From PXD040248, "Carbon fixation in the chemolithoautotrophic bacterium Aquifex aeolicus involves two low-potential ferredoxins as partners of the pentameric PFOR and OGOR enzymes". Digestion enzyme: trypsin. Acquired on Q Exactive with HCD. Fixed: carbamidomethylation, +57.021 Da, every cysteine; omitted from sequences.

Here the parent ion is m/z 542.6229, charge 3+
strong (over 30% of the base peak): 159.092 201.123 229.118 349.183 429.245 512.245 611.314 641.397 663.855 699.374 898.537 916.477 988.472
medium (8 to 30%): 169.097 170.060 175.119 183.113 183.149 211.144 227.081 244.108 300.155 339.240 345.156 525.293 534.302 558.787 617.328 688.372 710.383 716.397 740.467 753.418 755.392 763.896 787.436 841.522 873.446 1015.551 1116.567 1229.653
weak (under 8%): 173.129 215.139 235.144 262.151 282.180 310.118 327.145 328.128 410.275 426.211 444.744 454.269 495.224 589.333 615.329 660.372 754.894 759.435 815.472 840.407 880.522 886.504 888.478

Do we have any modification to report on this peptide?
No reportable modification.

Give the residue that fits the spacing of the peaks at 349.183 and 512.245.
The residue matching the gap of 163.062 is tyrosine (Y), residue mass 163.063.

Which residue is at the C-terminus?
The residue is arginine (R).

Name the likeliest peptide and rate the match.
VEAPLKDYVVYSSR 99%

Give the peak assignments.
169.097	internal AP
175.119	y1
183.149	internal PL-CO
201.123	a2
211.144	internal PL
229.118	b2
262.151	y2
282.180	internal APL
300.155	b3
339.240	internal PLK
349.183	y3
410.275	internal APLK
454.269	internal PLKD
495.224	y4-NH3
512.245	y4
558.787	y9++
611.314	y5
615.329	y10++
617.328	internal PLKDY
663.855	y11++
699.374	y12++
710.383	y6
716.397	internal PLKDYV
753.418	b7
754.894	y13-H2O++
755.392	y13-H2O++ M+1
763.896	y13++
873.446	y7
888.478	a8
916.477	b8
988.472	y8
1015.551	b9
1116.567	y9
1229.653	y10
Probable co-eluting peptide: WGTVVLPGQK/2 at m/z 542.81, with b2 244.108, b3 345.156, y4 429.245, y6 641.397, y7 740.467, y9 898.537